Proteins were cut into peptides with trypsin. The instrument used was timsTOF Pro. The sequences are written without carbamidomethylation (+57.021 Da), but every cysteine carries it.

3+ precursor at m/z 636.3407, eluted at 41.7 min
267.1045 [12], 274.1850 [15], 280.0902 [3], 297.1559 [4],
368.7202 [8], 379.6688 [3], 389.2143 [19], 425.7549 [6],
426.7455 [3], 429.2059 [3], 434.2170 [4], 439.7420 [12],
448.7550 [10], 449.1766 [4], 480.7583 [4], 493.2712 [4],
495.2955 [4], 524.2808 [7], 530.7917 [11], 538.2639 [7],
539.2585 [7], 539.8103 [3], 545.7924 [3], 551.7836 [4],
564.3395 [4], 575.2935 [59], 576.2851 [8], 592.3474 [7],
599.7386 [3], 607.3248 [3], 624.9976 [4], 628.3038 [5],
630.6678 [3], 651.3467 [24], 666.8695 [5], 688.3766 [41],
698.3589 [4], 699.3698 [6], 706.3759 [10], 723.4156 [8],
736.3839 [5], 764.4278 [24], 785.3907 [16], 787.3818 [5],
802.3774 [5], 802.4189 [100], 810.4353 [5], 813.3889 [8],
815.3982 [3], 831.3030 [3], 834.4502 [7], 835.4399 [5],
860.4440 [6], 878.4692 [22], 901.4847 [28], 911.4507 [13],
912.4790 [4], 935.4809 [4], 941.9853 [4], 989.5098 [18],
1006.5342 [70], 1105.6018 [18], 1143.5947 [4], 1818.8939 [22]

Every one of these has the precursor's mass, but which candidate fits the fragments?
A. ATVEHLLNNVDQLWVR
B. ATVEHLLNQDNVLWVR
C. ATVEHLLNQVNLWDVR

The answer is C. Matched ions (b and y): 7 for A, 9 for B and 15 for C.

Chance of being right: 99%
Explained peaks:
274.1850: y2
389.2143: y3
575.2935: y4
688.3766: y5
802.4189: y6
901.4847: y7
1143.5947: y9
538.2639: b5
651.3467: b6
764.4278: b7
878.4692: b8
439.7420: b8²⁺
1006.5342: b9
1105.6018: b10
666.8695: b12²⁺
785.3907: y6-NH3
989.5098: b9-NH3
630.6678: prec-NH3³⁺